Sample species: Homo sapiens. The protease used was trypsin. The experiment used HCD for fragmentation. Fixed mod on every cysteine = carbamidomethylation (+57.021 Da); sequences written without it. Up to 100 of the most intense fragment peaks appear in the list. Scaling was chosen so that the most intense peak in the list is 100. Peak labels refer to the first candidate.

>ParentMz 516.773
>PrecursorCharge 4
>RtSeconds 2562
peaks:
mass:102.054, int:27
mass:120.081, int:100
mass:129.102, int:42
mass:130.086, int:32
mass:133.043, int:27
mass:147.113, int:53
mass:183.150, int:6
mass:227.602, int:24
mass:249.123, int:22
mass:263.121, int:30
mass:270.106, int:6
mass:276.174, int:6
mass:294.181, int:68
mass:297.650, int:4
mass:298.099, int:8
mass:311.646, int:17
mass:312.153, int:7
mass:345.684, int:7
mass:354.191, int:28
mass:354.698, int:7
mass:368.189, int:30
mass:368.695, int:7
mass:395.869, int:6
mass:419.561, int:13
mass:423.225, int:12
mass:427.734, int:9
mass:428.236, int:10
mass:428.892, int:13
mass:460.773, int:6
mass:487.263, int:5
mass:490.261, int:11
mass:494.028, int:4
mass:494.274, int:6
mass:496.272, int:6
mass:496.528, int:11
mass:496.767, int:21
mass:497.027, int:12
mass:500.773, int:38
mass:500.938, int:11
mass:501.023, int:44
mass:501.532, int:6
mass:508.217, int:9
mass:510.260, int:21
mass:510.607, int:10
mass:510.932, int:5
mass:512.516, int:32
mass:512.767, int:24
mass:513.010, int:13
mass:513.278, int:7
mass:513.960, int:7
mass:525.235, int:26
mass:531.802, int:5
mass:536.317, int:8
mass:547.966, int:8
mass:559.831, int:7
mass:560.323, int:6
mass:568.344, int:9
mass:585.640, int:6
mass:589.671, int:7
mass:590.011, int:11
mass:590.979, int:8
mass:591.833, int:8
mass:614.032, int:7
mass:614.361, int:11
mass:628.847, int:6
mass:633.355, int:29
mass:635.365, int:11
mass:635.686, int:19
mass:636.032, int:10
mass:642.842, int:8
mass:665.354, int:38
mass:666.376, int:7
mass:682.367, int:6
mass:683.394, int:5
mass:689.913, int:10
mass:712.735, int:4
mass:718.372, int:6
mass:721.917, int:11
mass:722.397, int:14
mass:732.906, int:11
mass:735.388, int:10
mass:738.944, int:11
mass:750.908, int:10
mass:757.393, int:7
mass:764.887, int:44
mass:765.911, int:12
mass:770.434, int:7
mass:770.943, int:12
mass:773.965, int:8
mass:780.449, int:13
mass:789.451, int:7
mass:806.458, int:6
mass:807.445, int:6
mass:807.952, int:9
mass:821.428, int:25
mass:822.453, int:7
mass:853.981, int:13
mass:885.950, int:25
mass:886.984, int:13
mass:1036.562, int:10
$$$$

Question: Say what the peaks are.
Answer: y1 (147.113), y2 (294.181), y3 (423.225), y4 (536.317), y10²⁺ (665.354), y12²⁺ (770.434), y12³⁺ (513.960), y14³⁺ (589.671), b2 (298.099), b3²⁺ (227.602), b4 (525.235), b4²⁺ (263.121), b5²⁺ (311.646), b6²⁺ (368.189), b9³⁺ (395.869), b10³⁺ (428.892), b12²⁺ (764.887), b12³⁺ (510.260), b13²⁺ (821.428), b13³⁺ (547.966), b14²⁺ (885.950), b14³⁺ (590.979), y1-H2O (129.102), y1-NH3 (130.086), y10-CH4SO²⁺ (633.355), b4-NH3 (508.217), a1 (133.043), a2 (270.106), parent-CH4SO⁴⁺ (500.773), parent-NH3⁴⁺ (512.516), E immonium (102.054), F immonium (120.081), parent-CH4SO⁴⁺+i (501.023), parent-NH3⁴⁺+i (512.767), y14³⁺+i (590.011), y12²⁺+i (770.943)

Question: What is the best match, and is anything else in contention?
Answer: CHRAPIFM[+15.9949]RVPFLEFK (firm)

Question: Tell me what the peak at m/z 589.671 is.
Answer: The identity of the m/z 589.671 peak is y14³⁺: the last 14 residues (RAPIFMRVPFLEFK), charge 3+.

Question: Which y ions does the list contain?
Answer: y1, y2, y3, y4, y10, y12 and y14.

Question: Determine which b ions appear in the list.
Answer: b2, b3, b4, b5, b6, b9, b10, b12, b13 and b14.

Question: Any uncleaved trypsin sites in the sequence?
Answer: Yes, 2; the enzyme did not cut after R3 and R9.